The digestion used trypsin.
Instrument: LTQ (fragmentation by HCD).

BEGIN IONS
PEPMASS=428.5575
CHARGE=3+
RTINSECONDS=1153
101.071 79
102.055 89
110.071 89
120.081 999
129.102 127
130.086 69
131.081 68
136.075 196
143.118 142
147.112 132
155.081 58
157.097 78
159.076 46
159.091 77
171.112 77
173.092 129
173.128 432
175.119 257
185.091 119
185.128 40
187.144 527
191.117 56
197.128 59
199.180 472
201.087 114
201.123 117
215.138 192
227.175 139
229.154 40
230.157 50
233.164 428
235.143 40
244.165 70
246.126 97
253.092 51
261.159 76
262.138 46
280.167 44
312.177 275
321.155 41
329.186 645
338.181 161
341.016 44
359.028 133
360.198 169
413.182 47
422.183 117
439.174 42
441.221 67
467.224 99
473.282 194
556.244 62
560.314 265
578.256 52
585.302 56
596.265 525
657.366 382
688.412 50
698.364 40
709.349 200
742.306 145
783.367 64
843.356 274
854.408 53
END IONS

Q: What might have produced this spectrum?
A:
#1 LLTLTGEDEHR: 99%

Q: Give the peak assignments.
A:
102.055 → E immonium
110.071 → H immonium
175.119 → y1
199.180 → a2
227.175 → b2
312.177 → y2
422.183 → y7 2+
441.221 → y3
556.244 → y4
742.306 → y6
843.356 → y7

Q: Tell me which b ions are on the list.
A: b2.